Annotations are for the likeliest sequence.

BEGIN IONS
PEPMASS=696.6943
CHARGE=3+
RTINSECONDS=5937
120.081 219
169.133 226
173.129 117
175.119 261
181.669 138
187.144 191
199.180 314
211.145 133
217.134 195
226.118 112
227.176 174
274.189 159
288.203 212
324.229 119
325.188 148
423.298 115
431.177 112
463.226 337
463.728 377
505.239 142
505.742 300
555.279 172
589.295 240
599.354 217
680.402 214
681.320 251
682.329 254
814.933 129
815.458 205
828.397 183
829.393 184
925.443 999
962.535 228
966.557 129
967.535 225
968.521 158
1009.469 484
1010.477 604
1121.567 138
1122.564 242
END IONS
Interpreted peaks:
imm F 120.081
y1+ 175.119
a2+ 199.180
b2+ 227.176
y2+ 274.189
y7++ 463.226
y7++ isotope 463.728
PAVATD internal 555.279
b7+ 680.402
y5+ 681.320
y6+ 828.397
y6+ isotope 829.393
y7+ 925.443
y9+ 1121.567
Best hit: LIADPAVATDPVPFYDEVR
Match confidence: probable
Modifications: none
Calculated monoisotopic mass: 2087.0575 Da
Error: +1.7 ppm
Bonds covered: 8 of 18
Source protein: Putative cytochrome P450 140 (cyp140, P9WPL9)
Protein positions: 31-49
Species: Mycobacterium tuberculosis
Measured neutral mass: 2087.061 Da
Residues the ladder does not order: A3-V7, A8-D10, P11-V12, Y15-E17
Likely co-fragmented peptide: VPLLLLDSDIPENEHDLR [z=3] - y2+ 288.203, b4+ 423.298, b9+ 966.557, y8+ 1009.469, y9+ 1122.564

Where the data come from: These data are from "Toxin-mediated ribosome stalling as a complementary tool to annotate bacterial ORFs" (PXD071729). Sample from Mycobacterium tuberculosis H37Rv. The enzyme used for digestion was trypsin. The peptides were measured on Orbitrap Eclipse.